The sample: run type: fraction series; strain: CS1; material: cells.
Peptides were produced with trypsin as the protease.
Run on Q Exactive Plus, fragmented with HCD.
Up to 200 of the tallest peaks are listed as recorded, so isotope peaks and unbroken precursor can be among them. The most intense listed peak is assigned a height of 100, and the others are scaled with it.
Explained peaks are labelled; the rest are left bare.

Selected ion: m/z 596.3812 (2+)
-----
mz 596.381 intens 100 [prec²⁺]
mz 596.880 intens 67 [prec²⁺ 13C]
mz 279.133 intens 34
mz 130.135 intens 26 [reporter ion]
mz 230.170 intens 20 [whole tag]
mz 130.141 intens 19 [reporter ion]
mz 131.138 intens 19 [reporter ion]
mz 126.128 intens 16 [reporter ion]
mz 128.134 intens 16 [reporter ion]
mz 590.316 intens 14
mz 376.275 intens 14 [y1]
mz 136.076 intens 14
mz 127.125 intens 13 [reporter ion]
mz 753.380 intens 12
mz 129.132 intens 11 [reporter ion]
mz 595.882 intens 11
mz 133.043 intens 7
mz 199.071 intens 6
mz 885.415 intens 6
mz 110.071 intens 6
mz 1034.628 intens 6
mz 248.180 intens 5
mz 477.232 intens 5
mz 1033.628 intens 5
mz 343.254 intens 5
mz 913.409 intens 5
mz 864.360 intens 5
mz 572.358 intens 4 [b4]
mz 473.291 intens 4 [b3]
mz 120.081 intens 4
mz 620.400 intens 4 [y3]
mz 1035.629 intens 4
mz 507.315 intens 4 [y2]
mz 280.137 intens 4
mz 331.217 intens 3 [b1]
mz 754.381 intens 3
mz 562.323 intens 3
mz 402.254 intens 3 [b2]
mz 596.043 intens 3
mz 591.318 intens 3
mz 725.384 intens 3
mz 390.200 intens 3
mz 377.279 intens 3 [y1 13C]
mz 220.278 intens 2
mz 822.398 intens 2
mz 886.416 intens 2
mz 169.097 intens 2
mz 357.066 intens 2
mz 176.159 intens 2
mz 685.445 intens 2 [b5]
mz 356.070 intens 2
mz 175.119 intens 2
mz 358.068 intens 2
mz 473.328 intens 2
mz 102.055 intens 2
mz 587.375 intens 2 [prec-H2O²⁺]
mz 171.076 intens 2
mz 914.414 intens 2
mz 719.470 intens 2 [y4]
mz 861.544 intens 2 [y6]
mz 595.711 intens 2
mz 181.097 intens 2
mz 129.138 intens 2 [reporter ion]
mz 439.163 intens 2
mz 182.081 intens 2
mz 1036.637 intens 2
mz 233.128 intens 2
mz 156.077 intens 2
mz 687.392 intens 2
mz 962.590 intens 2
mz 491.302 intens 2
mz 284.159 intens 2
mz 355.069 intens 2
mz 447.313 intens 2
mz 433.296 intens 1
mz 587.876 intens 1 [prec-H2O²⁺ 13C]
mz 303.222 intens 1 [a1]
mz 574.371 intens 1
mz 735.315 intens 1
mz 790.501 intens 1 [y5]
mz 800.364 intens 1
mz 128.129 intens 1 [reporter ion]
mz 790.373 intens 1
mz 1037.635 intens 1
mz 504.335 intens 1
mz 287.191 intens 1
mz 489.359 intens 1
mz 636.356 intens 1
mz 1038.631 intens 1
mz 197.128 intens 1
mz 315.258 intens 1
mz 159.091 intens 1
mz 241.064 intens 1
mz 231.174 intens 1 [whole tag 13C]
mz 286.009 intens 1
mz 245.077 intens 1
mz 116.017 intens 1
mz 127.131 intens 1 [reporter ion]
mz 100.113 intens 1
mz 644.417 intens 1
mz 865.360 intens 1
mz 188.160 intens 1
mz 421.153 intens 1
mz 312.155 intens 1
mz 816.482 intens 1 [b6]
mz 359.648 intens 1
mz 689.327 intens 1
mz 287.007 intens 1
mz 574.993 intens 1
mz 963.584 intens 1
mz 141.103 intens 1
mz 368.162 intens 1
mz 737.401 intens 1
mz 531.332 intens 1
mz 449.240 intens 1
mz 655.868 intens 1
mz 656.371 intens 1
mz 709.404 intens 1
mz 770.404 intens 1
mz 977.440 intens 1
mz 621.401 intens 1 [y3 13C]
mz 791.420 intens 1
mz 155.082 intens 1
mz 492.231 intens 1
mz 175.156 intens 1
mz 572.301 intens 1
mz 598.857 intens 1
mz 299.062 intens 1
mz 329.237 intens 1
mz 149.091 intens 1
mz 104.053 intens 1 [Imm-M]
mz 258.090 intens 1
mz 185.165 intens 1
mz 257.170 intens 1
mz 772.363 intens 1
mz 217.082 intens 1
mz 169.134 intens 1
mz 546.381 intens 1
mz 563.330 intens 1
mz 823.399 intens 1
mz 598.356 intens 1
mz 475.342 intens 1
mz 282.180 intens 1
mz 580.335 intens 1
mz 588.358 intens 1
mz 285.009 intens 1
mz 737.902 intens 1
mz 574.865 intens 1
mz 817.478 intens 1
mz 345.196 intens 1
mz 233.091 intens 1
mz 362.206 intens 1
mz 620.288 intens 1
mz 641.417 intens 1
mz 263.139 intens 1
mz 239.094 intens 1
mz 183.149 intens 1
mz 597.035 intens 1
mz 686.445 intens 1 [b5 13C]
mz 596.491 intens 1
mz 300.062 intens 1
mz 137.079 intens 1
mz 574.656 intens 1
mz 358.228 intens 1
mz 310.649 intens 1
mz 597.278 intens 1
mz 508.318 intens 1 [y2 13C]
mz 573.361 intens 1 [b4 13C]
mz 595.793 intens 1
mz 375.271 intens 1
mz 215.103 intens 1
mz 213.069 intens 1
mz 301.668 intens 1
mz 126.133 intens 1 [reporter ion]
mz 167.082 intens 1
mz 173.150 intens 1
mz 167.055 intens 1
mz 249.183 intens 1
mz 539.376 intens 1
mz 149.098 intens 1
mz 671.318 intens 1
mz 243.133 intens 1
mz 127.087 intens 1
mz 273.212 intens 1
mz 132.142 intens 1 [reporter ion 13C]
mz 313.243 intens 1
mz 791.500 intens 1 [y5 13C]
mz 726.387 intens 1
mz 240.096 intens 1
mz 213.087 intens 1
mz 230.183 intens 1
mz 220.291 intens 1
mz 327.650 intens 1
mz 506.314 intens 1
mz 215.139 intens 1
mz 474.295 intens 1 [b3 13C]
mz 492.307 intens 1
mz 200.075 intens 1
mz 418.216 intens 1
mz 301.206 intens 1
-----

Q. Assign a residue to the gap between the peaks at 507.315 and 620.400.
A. It works out to 113.085, which fits leucine or isoleucine (L/I) (residue mass 113.084).

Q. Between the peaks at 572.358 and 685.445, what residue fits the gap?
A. Gap 113.087: leucine or isoleucine (L/I), residue mass 113.084.

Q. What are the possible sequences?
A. (tmt)-TAAVLMK(tmt) (prob. 99%)

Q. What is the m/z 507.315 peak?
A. The m/z 507.315 peak is y2, meaning the last 2 residues (MK), charge 1+.

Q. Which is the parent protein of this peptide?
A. Alcohol dehydrogenase (DQK91_04400, A0A6P1ZLB7), residues 121 to 127.

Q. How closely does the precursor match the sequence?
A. The calculated value is m/z 596.3804, and the resulting error is +1.3 ppm.